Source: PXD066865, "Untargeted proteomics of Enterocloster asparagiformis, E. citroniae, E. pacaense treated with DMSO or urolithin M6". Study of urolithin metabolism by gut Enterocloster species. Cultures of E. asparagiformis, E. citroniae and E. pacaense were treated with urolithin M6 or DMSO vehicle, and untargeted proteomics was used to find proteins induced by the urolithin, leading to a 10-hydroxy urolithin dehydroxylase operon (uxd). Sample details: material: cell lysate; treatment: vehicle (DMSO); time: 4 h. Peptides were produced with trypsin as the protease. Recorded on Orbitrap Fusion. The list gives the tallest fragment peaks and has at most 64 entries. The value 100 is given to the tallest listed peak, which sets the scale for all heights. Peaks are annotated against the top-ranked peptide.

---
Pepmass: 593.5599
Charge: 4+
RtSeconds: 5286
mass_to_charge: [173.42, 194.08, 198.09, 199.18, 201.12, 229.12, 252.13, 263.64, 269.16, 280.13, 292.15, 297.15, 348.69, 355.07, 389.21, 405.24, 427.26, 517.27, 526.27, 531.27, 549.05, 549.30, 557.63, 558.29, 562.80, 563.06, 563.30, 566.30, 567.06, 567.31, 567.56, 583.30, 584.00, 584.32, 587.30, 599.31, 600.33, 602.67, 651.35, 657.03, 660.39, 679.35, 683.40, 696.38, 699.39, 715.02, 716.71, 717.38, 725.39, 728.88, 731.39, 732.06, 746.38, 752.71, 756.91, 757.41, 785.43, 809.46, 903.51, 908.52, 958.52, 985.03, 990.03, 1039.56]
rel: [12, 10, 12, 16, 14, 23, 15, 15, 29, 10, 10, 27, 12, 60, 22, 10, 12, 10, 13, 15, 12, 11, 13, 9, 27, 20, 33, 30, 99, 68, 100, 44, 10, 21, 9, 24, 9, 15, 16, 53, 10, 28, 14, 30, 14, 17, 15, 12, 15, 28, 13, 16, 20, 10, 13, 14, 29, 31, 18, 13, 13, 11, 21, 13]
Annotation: 657.03: y19(3+) | 583.30: y7 | 809.46: y9 | 696.38: y8 | 679.35: y8-NH3 | 389.21: y5 | 903.51: y18(2+) | 602.67: y18(3+) | 263.64: y6(2+) | 526.27: y6 | 348.69: y8(2+) | 985.03: y19(2+) | 405.24: y9(2+) | 292.15: y7(2+)
Match: [+42.0106]-M[+15.9949]NVYGTEQIRNVVLLGHGGAGK, 0.90
Mass error: -0.4 ppm
Explained intensity: 23%
Cleavages seen: 7 of 21
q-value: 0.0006
Stretches of unproven order: M1-V3, G5-V13, G18-K22